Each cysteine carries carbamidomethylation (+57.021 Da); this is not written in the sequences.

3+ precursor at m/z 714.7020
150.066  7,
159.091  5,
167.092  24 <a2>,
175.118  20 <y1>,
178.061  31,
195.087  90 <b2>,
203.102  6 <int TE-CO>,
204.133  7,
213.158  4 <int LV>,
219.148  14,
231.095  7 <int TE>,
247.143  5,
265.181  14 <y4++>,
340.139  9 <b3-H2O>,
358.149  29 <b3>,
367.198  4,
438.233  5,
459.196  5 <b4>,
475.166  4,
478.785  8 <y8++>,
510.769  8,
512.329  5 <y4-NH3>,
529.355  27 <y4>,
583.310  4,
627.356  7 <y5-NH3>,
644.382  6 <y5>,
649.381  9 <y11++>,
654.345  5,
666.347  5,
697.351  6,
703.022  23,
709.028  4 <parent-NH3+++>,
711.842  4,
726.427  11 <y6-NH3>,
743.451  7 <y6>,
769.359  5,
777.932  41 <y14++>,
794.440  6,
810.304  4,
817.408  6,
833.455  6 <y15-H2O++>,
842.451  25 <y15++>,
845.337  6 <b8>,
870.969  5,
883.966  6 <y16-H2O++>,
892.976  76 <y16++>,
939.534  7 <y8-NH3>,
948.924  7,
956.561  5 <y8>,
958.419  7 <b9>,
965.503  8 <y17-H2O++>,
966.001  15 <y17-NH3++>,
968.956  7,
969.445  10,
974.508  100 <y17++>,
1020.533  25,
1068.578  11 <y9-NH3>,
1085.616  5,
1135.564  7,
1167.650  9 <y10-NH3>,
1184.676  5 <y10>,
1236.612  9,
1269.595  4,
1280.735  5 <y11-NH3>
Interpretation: GHYTEGAELVENVVDVVRR - confident
Elemental formula: C92H148N28O31
Error: -1.1 ppm
Bond coverage: 11 of 18
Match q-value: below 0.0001
Protein match: Tubulin beta chain (MEDL_33611, A0A8S3SIJ5)
Location: 104-122
Organism: Mytilus edulis
Observed mass: 2141.084 Da
Probable co-eluting peptide: VFTEEDWTDPEKLDAYGK (3+), giving y2 (204.133) | b2 (247.143) | y3 (367.198) | y4 (438.233) | y6 (666.347) | y7 (794.440) | y9 (1020.533) | y10 (1135.564) | y11 (1236.612)

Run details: Sample origin: Mytilus edulis. Experimental condition: material: digestive gland mitochondria; extract: phosphoprotein enrichment; treatment: hypoxia-reoxygenation (10 min anoxia, 15 min reoxygenation). Digestion: trypsin. Which instrument? Q Exactive.